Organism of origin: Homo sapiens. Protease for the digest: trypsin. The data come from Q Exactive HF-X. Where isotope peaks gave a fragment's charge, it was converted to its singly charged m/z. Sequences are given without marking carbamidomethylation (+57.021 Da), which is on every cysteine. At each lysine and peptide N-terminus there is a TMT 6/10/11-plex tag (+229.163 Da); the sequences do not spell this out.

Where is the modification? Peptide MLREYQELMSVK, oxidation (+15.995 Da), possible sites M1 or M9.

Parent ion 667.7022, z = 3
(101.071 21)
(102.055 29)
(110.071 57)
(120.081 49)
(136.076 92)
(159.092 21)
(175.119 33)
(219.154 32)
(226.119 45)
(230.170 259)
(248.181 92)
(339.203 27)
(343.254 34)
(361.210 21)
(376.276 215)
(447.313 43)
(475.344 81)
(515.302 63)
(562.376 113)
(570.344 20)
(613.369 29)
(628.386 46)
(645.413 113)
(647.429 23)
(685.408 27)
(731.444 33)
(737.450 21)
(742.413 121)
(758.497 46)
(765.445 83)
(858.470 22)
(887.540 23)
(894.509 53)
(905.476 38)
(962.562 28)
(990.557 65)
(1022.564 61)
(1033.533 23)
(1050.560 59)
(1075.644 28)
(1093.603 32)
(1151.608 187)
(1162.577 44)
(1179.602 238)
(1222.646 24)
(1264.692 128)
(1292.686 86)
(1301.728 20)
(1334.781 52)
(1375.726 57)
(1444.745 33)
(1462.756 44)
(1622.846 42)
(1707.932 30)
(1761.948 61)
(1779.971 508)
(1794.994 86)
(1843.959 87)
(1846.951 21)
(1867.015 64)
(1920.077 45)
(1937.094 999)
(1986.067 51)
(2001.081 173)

When tested against b6 at 1050.560, b7 at 1179.602 and b8 at 1292.686, the placement at M9 holds and the placement at M1 does not. M9 bears the modification, and the peptide is MLREYQELM[+15.9949]SVK.

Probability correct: 0.99
Labelled peaks: 101.071 -> immonium Q, 102.055 -> immonium E, 136.076 -> immonium Y, 230.170 -> tag ion, 361.210 -> b1, 376.276 -> y1, 475.344 -> y2, 562.376 -> y3, 613.369 -> b3-17, 645.413 -> y4-64, 742.413 -> b4-17, 758.497 -> y5-64, 887.540 -> y6-64, 905.476 -> b5-17, 1022.564 -> a6, 1033.533 -> b6-17, 1050.560 -> b6, 1151.608 -> a7, 1162.577 -> b7-17, 1179.602 -> b7, 1264.692 -> a8, 1292.686 -> b8, 1375.726 -> b9-64, 1462.756 -> b10-64, 2001.081 -> p